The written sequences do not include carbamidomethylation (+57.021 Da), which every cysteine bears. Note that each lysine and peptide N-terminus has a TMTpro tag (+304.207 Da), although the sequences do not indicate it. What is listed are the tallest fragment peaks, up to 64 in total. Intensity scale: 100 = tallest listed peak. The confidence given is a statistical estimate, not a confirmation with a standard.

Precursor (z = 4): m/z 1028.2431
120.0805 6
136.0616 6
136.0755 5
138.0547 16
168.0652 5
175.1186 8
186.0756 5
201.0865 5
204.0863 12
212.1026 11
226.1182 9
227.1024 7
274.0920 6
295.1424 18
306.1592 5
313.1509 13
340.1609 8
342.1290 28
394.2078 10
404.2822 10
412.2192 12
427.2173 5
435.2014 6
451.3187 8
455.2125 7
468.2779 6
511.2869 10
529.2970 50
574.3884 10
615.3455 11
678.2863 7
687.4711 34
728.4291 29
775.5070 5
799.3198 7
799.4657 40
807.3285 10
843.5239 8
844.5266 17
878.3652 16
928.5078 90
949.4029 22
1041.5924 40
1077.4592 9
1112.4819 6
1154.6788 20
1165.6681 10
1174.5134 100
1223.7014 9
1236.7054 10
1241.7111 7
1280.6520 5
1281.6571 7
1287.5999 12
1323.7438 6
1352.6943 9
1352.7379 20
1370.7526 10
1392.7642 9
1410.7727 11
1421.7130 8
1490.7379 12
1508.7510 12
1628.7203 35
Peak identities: y1 +R = 175.1186, y2 +M = 306.1592, y3 +E = 435.2014, y5 +QD = 678.2863, y6 +E = 807.3285, y7 +A = 878.3652, y8 +A = 949.4029, y9 +Q = 1077.4592, y10 +P = 1174.5134, y11 +L = 1287.5999, y14 +PED = 1628.7203, b1 +Y = 468.2779, b2 +F = 615.3455, b3 +L = 728.4291, b4 +A = 799.4657, b5 +E = 928.5078, b6 +L = 1041.5924, b7 +L = 1154.6788, b8 +S = 1241.7111, b9 +E = 1370.7526, b8-H2O = 1223.7014, b9-H2O = 1352.7379, AE internal = 201.0865, PN internal = 212.1026, PQ internal = 226.1182, EP internal = 227.1024, PNQ internal = 340.1609, PED internal = 342.1290, LSEP internal = 427.2173, PEDL internal = 455.2125, imm F = 120.0805, imm Y = 136.0755
Putative IDs:
  YFLAELLSEPNQTENDALEPEDLPQAAEQDEMR (99%)
Modifications: only the fixed ones
Chemical formula: C171[13C]7H274N42[15N]2O65S
Theoretical neutral mass: 4108.9384 Da
Precursor error: +1.2 ppm
Explained intensity: 62%
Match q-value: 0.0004
Protein: Somatostatin (Sst, P60042)
Taxon: Rattus norvegicus
Measured neutral mass: 4108.943 Da
Order taken from the database: P10-E19, P20-D22, Q29-D30

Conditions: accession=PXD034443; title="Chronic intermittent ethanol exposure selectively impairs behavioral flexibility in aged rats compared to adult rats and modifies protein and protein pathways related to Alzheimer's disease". The sample under study is from Rattus norvegicus. Experimental condition: material: hippocampus; time: aged (70 weeks old at start); extract: phosphopeptide enrichment; tmt mix: ethanol gavage and water gavage rats; fraction: 4. Proteins were proteolysed with trypsin. Instrument | Q Exactive HF.